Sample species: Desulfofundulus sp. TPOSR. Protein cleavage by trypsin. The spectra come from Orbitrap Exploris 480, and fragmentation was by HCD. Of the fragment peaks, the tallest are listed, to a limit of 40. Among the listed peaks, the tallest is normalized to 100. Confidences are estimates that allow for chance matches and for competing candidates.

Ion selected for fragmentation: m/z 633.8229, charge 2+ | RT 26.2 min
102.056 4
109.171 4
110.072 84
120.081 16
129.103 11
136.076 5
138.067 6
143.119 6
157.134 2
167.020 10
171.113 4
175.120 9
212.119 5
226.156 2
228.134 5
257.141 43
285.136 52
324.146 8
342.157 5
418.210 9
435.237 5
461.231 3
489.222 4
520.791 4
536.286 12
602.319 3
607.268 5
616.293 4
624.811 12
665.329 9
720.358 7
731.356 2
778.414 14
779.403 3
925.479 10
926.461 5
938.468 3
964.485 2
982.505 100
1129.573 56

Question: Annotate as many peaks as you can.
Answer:
175.120: y1
435.237: y3
536.286: y4
665.329: y5
778.414: y6
925.479: y7
982.505: y8
1129.573: y9
285.136: b2
342.157: b3
489.222: b4
731.356: b6
418.210: y3-NH3
324.146: b3-H2O
257.141: a2
461.231: a4
624.811: p-H2O 2+
102.056: E immonium
110.072: H immonium
120.081: F immonium
136.076: Y immonium

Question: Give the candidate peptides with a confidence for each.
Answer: HFGFIETPYR (confident)